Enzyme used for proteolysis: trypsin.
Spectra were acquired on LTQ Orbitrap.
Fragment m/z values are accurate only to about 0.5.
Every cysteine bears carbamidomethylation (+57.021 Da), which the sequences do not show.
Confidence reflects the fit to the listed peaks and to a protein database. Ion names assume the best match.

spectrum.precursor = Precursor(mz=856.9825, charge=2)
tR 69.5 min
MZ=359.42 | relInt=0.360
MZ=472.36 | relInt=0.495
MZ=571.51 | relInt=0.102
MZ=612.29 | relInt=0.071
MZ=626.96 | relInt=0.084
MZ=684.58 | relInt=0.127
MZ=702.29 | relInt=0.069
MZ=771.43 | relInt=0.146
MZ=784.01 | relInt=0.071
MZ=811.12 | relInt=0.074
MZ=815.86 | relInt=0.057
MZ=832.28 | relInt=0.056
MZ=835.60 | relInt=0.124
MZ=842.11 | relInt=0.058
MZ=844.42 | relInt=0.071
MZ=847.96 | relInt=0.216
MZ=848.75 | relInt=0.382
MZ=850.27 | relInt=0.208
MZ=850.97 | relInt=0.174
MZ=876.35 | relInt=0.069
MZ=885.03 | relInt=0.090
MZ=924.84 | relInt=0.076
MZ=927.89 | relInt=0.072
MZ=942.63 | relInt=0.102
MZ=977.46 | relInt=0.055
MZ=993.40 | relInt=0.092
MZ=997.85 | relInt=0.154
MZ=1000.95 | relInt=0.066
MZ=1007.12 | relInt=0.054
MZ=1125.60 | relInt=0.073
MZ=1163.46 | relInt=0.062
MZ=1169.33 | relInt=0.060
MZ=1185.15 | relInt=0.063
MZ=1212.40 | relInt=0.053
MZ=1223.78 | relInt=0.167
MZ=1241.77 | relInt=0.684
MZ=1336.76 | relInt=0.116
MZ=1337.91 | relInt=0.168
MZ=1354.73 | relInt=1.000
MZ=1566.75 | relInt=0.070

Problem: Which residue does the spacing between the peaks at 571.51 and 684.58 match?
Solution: That is a gap of 113.07, so it matches leucine or isoleucine (L/I) (residue mass 113.08).

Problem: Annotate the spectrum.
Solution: 359.42 y3 | 472.36 y4 | 571.51 y5 | 684.58 y6 | 771.43 y7 | 997.85 y9 | 942.63 b9 | 1241.77 b12 | 1354.73 b13 | 1566.75 b15 | 612.29 b6-NH3 | 1125.60 b11-NH3 | 1223.78 b12-H2O | 1336.76 b13-H2O | 1337.91 b13-NH3 | 847.96 precursor-H2O 2+

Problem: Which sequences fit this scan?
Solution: VTNWGASILSLVIPDK
Match probability: 0.99

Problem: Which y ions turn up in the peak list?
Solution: y3, y4, y5, y6, y7 and y9.